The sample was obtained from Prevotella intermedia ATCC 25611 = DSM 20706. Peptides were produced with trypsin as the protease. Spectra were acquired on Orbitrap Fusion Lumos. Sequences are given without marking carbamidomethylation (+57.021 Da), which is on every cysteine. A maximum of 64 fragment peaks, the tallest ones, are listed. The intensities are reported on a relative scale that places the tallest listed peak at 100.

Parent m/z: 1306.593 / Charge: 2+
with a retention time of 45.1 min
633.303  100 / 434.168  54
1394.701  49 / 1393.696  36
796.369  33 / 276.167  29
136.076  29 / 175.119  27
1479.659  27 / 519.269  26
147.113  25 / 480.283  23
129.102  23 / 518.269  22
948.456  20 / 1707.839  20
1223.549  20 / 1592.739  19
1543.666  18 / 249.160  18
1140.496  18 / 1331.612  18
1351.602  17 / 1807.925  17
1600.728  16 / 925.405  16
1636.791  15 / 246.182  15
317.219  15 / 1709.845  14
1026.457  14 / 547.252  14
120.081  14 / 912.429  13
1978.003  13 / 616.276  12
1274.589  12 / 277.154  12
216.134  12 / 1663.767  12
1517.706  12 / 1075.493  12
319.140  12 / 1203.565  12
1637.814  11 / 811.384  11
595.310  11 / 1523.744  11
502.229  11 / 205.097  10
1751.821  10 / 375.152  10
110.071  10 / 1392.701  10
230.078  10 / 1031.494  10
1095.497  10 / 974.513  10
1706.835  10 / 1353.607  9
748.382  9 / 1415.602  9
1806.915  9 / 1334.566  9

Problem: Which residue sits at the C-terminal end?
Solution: K, lysine.

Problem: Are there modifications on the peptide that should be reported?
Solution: Reportable modification: yes; oxidation on M9.

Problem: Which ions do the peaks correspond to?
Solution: [(147.11, "y1"), (246.18, "y2"), (317.22, "y3"), (480.28, "y4"), (595.31, "y5"), (811.38, "y7"), (912.43, "y8"), (1075.49, "y9"), (1203.57, "y10"), (1274.59, "y11"), (1331.61, "y12"), (1517.71, "y13"), (205.10, "b2"), (319.14, "b3"), (434.17, "b4"), (547.25, "b5"), (948.46, "b8"), (1095.50, "b9"), (129.10, "y1-H2O"), (1600.73, "y14-CH4SO"), (616.28, "b6-H2O"), (1031.49, "b9-CH4SO"), (120.08, "F immonium"), (136.08, "Y immonium")]

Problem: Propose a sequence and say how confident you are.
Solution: GFNDISKWM[+15.9949]WGAQYTSEDYAVK, probability 99%